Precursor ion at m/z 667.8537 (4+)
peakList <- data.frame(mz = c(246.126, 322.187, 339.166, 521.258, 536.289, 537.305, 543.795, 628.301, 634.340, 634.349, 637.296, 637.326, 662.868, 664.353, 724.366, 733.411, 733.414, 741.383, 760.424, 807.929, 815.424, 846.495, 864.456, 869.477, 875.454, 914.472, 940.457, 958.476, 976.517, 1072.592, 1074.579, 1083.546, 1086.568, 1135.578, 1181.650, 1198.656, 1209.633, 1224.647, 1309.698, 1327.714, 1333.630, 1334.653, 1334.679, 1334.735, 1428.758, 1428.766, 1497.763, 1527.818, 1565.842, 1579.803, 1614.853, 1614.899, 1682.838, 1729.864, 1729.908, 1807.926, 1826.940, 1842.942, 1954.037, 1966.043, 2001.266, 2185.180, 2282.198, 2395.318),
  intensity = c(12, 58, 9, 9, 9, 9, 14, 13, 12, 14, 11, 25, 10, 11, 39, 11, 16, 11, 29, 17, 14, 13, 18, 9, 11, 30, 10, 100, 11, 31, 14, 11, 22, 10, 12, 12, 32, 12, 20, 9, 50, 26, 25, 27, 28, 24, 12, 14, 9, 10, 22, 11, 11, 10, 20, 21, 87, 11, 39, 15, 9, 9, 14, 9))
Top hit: C[Carbamidomethyl]ILPNIGHTPHKEVPELVLESSAK - 90%
Chemical formula: C118H194N32O36S; Mass error: -7.4 ppm; Matched intensity: 13%; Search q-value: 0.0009; Organism: Chryseobacterium nematophagum; Measured neutral mass: 2667.386 Da
Peaks accounted for:
246.126,a2
521.258,y5
634.340,y6
733.411,y7
846.495,y8
1072.592,y10
1074.579,b19++
1497.763,b13
1565.842,y14
1579.803,b14-NH3
2185.180,y20
2282.198,y21
2395.318,y22

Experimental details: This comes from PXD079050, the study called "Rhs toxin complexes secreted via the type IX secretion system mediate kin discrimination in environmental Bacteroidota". The sample was obtained from Chryseobacterium nematophagum. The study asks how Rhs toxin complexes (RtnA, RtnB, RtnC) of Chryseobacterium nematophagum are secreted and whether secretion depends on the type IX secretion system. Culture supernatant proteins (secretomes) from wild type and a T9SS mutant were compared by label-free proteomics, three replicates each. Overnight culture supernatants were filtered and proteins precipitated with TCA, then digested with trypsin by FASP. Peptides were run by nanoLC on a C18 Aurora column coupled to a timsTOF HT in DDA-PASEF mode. Conditions of this sample: material: culture supernatant (secreted proteins); time: overnight culture; extract: TCA precipitation. Digestion protease: trypsin. Mass spectrometer used: timsTOF HT.